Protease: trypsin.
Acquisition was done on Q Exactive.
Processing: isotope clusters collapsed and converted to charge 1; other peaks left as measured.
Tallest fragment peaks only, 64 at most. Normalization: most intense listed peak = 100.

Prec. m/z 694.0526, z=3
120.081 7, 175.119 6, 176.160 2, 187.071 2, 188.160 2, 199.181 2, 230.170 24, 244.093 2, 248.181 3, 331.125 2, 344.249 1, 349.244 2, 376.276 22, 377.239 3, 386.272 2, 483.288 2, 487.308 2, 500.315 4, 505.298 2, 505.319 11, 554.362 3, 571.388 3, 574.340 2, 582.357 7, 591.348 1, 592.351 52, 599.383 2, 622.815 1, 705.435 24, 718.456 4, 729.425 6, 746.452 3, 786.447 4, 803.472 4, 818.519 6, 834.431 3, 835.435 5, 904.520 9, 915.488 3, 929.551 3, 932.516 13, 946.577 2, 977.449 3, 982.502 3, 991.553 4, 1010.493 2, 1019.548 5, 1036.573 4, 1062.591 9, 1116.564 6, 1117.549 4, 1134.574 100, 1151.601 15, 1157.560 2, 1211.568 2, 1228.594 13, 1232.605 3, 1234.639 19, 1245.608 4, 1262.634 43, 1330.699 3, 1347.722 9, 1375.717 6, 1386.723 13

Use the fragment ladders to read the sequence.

The precursor ion (m/z 694.0526, charge 3+) has a neutral mass of 2079.136 Da.

y ladder from the C-terminus, baseline water + proton = 19.018:
y1 376.276: +357.258 = K(+229.16)
y2 505.319: +129.043 = E
y3 592.351: +87.032 = S
y4 705.435: +113.084 = L/I
y5 818.519: +113.084 = L/I
y6 946.577: +128.058 = Q
From: last y ion; to: whole peptide (MH+); difference: 1133.57 = an unassigned stretch

Beginning at a proton (1.007), read the b ions from the N-terminus:
b1 386.272: +385.265 = R with the terminal +229.16
b2 500.315: +114.043 = N
b3 599.383: +99.068 = V
b4 746.452: +147.069 = F
b5 803.472: +57.020 = G
b6 932.516: +129.044 = E
b7 1019.548: +87.032 = S
b8 1134.574: +115.026 = D
b9 1262.634: +128.060 = Q
b10 1375.717: +113.083 = L/I

The peptide in the match is (tmt)-RNVFGESDQLISEK(tmt), at 2079.137 Da by calculation. The ladders do not distinguish L from I.

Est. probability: 0.99
Peak labels: 120.081 = F immonium, 187.071 = int GE, 230.170 = tag ion, 244.093 = int DQ, 331.125 = int SDQ, 376.276 = y1, 386.272 = b1, 483.288 = b2-NH3, 487.308 = y2-H2O, 500.315 = b2, 505.319 = y2, 571.388 = a3, 574.340 = y3-H2O, 582.357 = b3-NH3, 592.351 = y3, 599.383 = b3, 622.815 = b9-H2O^2+, 705.435 = y4, 718.456 = a4, 729.425 = b4-NH3, 746.452 = b4, 786.447 = b5-NH3, 803.472 = b5, 818.519 = y5, 904.520 = a6, 915.488 = b6-NH3, 929.551 = y6-NH3, 932.516 = b6, 946.577 = y6, 991.553 = a7, 1019.548 = b7, 1116.564 = b8-H2O, 1117.549 = b8-NH3, 1134.574 = b8, 1234.639 = a9, 1245.608 = b9-NH3, 1262.634 = b9, 1347.722 = a10, 1375.717 = b10